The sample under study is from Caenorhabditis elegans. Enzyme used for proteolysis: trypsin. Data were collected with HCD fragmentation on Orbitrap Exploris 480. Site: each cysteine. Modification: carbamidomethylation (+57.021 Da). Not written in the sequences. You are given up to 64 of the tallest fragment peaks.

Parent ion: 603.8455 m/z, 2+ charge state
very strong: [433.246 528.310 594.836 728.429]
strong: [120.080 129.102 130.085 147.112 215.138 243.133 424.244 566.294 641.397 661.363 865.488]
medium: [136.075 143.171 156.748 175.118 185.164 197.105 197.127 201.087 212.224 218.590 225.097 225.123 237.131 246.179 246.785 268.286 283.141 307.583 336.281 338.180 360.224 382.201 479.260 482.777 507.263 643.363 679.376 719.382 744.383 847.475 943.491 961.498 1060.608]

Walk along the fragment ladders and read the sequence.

The 2+ precursor at m/z 603.8455 corresponds to a neutral mass of 1205.676 Da.

y ladder, read from the C-terminal end, beginning with water plus a proton (19.018):
y1 147.112: +128.094 = K
y2 246.179: +99.067 = V
y3 360.224: +114.045 = N
y5 528.310: +168.086 = possibly A + P (order not shown)
y6 641.397: +113.087 = L/I
y7 728.429: +87.032 = S
y8 865.488: +137.059 = H
Step from the final y ion to the whole peptide (MH+): 341.20 = a stretch of undetermined residues

b-ion series, N-terminus onward, starting at 1.007 (a proton):
b2 243.133: +242.126 = possibly E + L/I, or K + N (order not shown)
b4 479.260: +236.127 = possibly H + V (order not shown)
b5 566.294: +87.034 = S
b6 679.376: +113.082 = L/I
b8 847.475: +168.099 = possibly A + P (order not shown)
b9 961.498: +114.023 = N
Remainder from the last b ion to MH+ minus water: 227.18 = possibly K + V (order not shown)

The complement of y 865.488 lies 99.07 from b 243.133: V

That gives [242.126]VHSL[168.099]NVK; these steps do not settle the rest. L is written for L/I.

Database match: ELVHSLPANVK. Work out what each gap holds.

242.126: EL, 242.127 by calculation
168.099: PA, 168.090 by calculation
Its calculated mass is 1205.677 Da, and the precursor gives 1205.676.

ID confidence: confident, 99%
Ions assigned:
  433.246 y8^2+
  728.429 y7
  528.310 y5
  594.836 p-H2O^2+
  129.102 y1-H2O
  215.138 a2
  147.112 y1
  243.133 b2
  865.488 y8
  661.363 b6-H2O
  424.244 b8^2+
  566.294 b5
  130.085 y1-NH3
  641.397 y6
  961.498 b9
  679.376 b6
  943.491 b9-H2O
  847.475 b8
  283.141 internal-PAN
  482.777 y9^2+
  479.260 b4
  1060.608 y10-NH3
  225.123 b2-H2O
  360.224 y3
  246.179 y2
  197.105 internal-HS-CO
  225.097 internal-HS
  338.180 internal-HSL